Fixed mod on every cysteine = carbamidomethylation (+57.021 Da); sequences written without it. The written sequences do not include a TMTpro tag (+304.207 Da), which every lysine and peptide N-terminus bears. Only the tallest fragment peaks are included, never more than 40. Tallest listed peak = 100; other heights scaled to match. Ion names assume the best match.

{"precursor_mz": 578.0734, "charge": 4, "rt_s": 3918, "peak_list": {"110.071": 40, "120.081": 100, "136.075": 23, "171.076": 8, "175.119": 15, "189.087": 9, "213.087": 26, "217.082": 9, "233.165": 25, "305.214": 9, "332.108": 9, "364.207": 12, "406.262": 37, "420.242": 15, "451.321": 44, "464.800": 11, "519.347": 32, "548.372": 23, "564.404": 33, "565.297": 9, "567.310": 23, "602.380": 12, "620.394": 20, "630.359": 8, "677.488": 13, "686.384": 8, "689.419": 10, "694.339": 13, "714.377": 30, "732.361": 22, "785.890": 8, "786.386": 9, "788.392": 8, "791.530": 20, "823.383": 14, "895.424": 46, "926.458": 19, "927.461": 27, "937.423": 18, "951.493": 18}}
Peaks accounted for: 110.071 [Imm-H], 305.214 [tag ion], 332.108 [SED internal], 406.262 [b1], 451.321 [y1], 464.800 [y5^2], 519.347 [b2], 564.404 [y2], 602.380 [b3-18], 620.394 [b3], 630.359 [y8^2], 677.488 [y3], 689.419 [b4-18], 791.530 [y4], 951.493 [b6]
Possible identities:
  TITSEDVAEMHNILK 0.99
Modifications: only the fixed ones | Elemental formula: C88[13C]14H171N21[15N]4O32S | Share of listed intensity explained: 38% | Bonds covered: 10 of 14 | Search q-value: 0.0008 | Protein match: Phosphatidylinositol 5-phosphate 4-kinase type-2 alpha (PIP4K2A, P48426) | Precursor neutral mass: 2308.264 Da | Order taken from the database: S4-D6, A8-M10

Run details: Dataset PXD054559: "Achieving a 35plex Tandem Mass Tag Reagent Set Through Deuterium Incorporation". The sample was obtained from Homo sapiens. Experimental condition: material: cells. Proteolysis was carried out with trypsin. Method used for fragmentation: HCD.